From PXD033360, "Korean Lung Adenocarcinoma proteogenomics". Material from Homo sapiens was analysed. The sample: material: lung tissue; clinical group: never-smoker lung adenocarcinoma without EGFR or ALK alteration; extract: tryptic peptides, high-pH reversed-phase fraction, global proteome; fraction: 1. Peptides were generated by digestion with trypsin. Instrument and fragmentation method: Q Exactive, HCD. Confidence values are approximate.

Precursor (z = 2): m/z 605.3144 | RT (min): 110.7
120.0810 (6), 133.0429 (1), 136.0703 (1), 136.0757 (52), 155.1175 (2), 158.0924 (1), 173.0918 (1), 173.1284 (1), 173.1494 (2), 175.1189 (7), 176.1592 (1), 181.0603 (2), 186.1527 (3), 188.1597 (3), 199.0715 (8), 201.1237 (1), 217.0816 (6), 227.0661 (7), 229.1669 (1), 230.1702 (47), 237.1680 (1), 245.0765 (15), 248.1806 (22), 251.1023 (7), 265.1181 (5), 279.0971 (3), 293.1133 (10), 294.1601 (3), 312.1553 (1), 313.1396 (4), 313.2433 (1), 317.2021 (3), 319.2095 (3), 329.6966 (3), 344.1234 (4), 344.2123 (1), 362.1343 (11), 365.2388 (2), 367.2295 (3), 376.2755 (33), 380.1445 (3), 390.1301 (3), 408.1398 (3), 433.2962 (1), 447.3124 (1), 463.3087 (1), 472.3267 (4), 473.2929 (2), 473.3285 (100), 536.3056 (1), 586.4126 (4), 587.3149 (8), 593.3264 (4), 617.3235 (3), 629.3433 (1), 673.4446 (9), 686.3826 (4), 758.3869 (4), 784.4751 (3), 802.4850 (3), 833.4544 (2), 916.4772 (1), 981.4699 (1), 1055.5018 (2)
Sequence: EDYESLPK[TMT6plex]
Est. probability: 0.99
PTMs: a TMT 6/10/11-plex tag on K8; Formula: C51[13C]4H85N10[15N]O19; Calculated monoisotopic mass: 1208.6128 Da; Precursor mass error: +1.2 ppm; Intensity explained: 69%; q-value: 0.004; Protein match: Deoxynucleoside triphosphate triphosphohydrolase SAMHD1 (SAMHD1, Q9Y3Z3); Taxon: Homo sapiens; Order taken from the database: E1-D2
Fragment annotation:
473.3285 y2
136.0757 imm(Y)
230.1702 intact tag
376.2755 y1
245.0765 b2
293.1133 internal YE
673.4446 y4
251.1023 internal DY-CO
227.0661 b2-H2O
217.0816 a2
265.1181 internal YE-CO
586.4126 y3
802.4850 y5
380.1445 a3
408.1398 b3
279.0971 internal DY
390.1301 b3-H2O
784.4751 y5-H2O
173.1284 internal SL-CO
201.1237 internal SL